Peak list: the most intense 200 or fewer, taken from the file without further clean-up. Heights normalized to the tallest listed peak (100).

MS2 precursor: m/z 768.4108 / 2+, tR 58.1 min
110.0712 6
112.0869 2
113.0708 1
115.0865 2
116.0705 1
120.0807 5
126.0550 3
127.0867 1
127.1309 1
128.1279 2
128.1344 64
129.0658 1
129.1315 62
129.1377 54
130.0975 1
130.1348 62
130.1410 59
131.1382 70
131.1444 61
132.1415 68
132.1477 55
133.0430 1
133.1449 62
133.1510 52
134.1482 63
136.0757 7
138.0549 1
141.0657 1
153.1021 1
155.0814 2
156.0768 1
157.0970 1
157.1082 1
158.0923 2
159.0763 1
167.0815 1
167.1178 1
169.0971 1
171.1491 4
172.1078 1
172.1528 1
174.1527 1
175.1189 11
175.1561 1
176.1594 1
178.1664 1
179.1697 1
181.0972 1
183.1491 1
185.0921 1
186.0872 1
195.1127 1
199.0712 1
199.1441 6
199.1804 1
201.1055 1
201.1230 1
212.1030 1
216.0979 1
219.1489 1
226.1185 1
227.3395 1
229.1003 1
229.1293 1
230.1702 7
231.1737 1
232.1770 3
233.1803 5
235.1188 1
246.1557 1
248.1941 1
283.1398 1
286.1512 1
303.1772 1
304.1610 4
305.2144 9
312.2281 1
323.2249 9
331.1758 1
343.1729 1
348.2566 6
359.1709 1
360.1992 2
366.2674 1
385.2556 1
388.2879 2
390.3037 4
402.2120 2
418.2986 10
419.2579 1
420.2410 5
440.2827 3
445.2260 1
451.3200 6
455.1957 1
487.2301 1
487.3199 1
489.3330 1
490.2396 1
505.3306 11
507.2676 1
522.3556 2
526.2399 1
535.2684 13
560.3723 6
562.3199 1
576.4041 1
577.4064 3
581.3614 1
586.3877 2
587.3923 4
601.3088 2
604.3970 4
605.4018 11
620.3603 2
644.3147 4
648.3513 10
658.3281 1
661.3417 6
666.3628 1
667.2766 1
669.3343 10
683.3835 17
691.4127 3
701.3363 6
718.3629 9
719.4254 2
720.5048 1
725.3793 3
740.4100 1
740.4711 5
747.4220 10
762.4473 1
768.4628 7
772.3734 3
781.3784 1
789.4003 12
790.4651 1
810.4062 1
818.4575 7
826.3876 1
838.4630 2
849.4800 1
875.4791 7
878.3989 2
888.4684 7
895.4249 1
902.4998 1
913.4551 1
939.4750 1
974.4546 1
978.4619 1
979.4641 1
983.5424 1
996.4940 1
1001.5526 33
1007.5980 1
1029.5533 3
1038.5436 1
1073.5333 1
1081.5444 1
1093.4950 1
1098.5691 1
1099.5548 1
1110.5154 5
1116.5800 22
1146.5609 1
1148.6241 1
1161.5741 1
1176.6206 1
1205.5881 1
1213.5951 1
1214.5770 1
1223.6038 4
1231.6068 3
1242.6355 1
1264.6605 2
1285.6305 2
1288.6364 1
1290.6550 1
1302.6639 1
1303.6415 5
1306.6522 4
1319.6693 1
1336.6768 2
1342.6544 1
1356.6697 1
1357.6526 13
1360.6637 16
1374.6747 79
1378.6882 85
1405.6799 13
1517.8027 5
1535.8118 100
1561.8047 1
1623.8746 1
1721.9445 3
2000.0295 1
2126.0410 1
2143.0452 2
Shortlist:
1. [TMTpro]-DDLVAGPGFGGAR (confidence 99%)
Mods: a TMTpro tag on the N-terminus
Elemental formula: C61[13C]7H107N17[15N]2O21
Theoretical neutral mass: 1534.8064 Da
Matched intensity: 68%
Cleavages seen: 11 of 12
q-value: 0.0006
Source protein: Palmitoyltransferase (Zdhhc8, A0ABK0LHP6)
Location: 605-617
Organism: Rattus norvegicus
Observed mass: 1534.807 Da
Residues whose order the peaks leave open: P7-G8
Peak identities:
y1 175.12
y2 246.16
y3 303.18
y4 360.20
y5 507.27
y7 661.34
y7(2+) 331.18
y8 718.36
y9 789.40
y10 888.47
y11 1001.55
y12 1116.58
b1 420.24
b2 535.27
b3 648.35
b4 747.42
b5 818.46
b6 875.48
b8 1029.55
b9 1176.62
b11 1290.66
y1-H2O 157.11
y1-NH3 158.09
y2-NH3 229.13
y3-NH3 286.15
y4-NH3 343.17
y5-NH3 490.24
y7-NH3 644.31
y8-NH3 701.34
y9-NH3 772.37
y12-H2O 1098.57
y12-NH3 1099.55
a3 620.36
a4 719.43
a5 790.47
a9 1148.62
precursor 1535.81
internal GGA 186.09
internal GPG 212.10
internal AGP 226.12
internal AGPG 283.14
internal GPGF 359.17
internal PGFGGA 487.23
imm(R-NH3) 112.09
imm(F) 120.08
intact tag 305.21
reporter 127.13
reporter 128.13
reporter 128.13
reporter 129.13
reporter 129.14
reporter 130.13
reporter 130.14
reporter 131.14
reporter 131.14
reporter 132.14
reporter 132.15
reporter 133.14
reporter 133.15
reporter 134.15

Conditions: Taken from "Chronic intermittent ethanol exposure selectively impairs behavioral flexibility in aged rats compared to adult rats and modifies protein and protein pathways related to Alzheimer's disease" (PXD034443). Origin (species): Rattus norvegicus. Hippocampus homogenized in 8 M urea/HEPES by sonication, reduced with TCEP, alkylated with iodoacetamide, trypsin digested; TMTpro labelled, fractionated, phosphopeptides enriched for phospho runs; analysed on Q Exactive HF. Sample details: material: hippocampus; time: aged (70 weeks old at start); tmt mix: ethanol gavage and water gavage rats; fraction: 19. Digestion enzyme: trypsin. Spectrometer: Q Exactive HF.